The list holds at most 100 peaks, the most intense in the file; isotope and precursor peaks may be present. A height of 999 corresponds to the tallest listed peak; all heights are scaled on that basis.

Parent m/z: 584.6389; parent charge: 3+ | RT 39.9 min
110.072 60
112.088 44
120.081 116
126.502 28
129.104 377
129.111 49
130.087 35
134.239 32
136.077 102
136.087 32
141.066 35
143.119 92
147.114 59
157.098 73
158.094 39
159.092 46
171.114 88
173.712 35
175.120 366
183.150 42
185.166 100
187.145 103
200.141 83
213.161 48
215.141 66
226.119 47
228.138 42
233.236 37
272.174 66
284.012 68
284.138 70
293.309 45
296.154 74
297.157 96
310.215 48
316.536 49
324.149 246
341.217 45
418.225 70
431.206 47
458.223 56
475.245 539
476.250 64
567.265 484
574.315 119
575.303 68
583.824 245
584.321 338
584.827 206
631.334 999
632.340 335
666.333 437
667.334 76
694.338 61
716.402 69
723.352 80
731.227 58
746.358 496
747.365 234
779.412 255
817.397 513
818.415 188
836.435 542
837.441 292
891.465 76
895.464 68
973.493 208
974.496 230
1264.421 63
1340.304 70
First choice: HRSADVLGVADGVGGWR
Chance of being right: 0.99
Elemental formula: C75H118N26O23 | Theoretical neutral mass: 1750.8863 Da | Matched intensity: 71% | From protein: Protein phosphatase PTC7 homolog (PPTC7, Q8NI37) | Organism: Homo sapiens | Observed mass: 1750.895 Da | Residues whose order the peaks leave open: H1-D5, G15-W16
Labelled peaks:
175.120  y1 +R
418.225  y3 +GW
475.245  y4 +G
574.315  y5 +V
631.334  y6 +G
746.358  y7 +D
817.397  y8 +A
973.493  y10 +GV
567.265  b5
284.138  b5^2
666.333  b6 +V
779.412  b7 +L
836.435  b8 +G
158.094  y1-17
458.223  y4-17
818.415  b8-18
129.104  int(GV-28)
143.119  int(LG-28)
157.098  int(GV)
171.114  int(LG)
185.166  int(VL-28)
213.161  int(VL)
228.138  int(GVA)
110.072  imm H
112.088  imm R-17
159.092  imm W
476.250  y4 iso1
632.340  y6 iso1
667.334  b6 iso1
747.365  y7 iso1
837.441  b8 iso1
974.496  y10 iso1

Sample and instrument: Material from Homo sapiens was analysed. Enzyme: trypsin. Which fragmentation method? HCD.